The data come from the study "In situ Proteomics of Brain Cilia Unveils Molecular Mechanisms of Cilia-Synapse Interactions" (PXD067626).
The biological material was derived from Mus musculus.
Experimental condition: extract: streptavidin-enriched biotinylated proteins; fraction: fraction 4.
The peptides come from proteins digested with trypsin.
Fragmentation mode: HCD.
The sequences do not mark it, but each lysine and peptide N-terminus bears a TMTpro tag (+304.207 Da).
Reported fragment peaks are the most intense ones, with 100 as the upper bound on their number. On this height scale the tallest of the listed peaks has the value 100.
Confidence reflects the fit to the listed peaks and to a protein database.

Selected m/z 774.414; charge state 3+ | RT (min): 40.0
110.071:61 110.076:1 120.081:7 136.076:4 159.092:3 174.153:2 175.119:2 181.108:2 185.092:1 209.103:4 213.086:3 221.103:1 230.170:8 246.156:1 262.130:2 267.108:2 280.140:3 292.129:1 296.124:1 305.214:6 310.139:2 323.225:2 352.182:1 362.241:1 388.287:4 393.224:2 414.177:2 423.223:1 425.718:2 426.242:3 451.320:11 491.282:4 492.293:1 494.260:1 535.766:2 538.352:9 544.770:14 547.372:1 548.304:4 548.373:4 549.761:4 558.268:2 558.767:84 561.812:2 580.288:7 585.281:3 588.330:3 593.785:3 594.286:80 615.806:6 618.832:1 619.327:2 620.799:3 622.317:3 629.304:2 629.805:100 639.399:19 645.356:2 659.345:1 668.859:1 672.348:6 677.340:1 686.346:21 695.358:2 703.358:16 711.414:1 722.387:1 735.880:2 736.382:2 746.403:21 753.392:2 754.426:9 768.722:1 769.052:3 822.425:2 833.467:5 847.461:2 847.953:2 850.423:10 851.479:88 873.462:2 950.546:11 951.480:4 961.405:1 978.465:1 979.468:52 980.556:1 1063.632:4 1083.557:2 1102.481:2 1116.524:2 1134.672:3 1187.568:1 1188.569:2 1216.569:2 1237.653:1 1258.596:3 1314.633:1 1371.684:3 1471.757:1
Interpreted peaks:
y1 +K 451.320
y2 +S 538.352
y3 +T 639.399
y4 +D 754.426
y5 +P 851.479
y5++ 426.242
y6 +V 950.546
y7 +L 1063.632
y8 +A 1134.672
b3 +PGE 588.330
b4 +D 703.358
b5 +F 850.423
b6 +E 979.468
b7 +H 1116.524
b7++ 558.767
b8 +A 1187.568
b8++ 594.286
b9 +A 1258.596
b9++ 629.805
b10 +L 1371.684
b10++ 686.346
b11++ +V 735.880
y5-H2O 833.467
y15-H2O++ 951.480
b7-H2O++ 549.761
b8-H2O++ 585.281
b9-H2O++ 620.799
b10-H2O++ 677.340
HA-CO internal 181.108
PD-CO internal 185.092
HA internal 209.103
PD internal 213.086
EH internal 267.108
HAA internal 280.140
HAAL internal 393.224
FEH internal 414.177
imm. H 110.071
imm. F 120.081
intact tag 305.214
b11++ isotope 736.382
b8 isotope 1188.569
Best hit: PGEDFEHAALVPDTSK
Estimated confidence: very strong, 99%
Mods: only the fixed ones | Chemical formula: C91[13C]14H163N21[15N]4O33 | Calculated mass: 2320.2196 Da | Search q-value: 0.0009 | Protein: Microtubule-associated protein 2 (Map2, P20357) | Organism: Mus musculus